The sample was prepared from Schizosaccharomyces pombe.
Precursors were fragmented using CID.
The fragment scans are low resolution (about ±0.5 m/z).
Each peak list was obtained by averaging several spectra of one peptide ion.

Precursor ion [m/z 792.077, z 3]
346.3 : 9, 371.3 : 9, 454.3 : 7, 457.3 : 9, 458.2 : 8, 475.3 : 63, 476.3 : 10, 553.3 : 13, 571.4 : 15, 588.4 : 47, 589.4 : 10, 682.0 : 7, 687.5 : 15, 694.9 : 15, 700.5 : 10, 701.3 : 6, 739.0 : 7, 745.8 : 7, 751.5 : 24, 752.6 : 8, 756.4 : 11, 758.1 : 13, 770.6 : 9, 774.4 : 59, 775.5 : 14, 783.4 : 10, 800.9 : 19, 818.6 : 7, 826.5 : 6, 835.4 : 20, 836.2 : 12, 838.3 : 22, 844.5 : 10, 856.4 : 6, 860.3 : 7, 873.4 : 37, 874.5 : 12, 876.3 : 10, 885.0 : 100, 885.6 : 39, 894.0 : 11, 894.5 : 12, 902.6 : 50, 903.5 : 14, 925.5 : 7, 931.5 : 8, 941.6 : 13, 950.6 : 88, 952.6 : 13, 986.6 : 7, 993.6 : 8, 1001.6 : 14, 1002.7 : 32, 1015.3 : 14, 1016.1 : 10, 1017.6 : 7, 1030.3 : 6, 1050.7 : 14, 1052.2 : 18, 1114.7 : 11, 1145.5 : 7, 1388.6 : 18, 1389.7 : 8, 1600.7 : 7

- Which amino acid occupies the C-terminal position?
  Lysine, written K.

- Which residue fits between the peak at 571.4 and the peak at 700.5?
  The spacing comes out at 129.1. That corresponds to glutamate (E), residue mass 129.0.

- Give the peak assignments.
  y3+ 346.3, y4+ 475.3, y5+ 588.4, y6+ 687.5, y7+ 774.4, y8+ 873.4, y9+ 986.6, y14++ 758.1, y15++ 838.3, y16++ 902.6, y18++ 1002.7, y19++ 1052.2, b4+ 371.3, b6+ 571.4, b7+ 700.5, b8+ 860.3, b11+ 1145.5, b13+ 1388.6, b13++ 694.9, b14++ 751.5, b15+ 1600.7, b15++ 800.9, b16++ 844.5, b18++ 950.6, b19++ 1015.3, b20++ 1050.7, b21++ 1114.7, y4-H2O+ 457.3, y7-H2O+ 756.4, y8-NH3+ 856.4, y18-H2O++ 993.6, b5-H2O+ 454.3, b6-H2O+ 553.3, b16-H2O++ 835.4, b17-H2O++ 885.0, b18-H2O++ 941.6, y4+ iso1 476.3, y5+ iso1 589.4, y7+ iso1 775.5, y8+ iso1 874.5, b13+ iso1 1389.7

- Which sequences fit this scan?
  SAIVTVEC[Carbamidomethyl]GVENEIVSVLEAQK
Conf.: confident
Runners-up: none

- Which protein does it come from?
  Glucosidase 2 subunit beta (gtb1, Q9USH8), residues 438 to 459.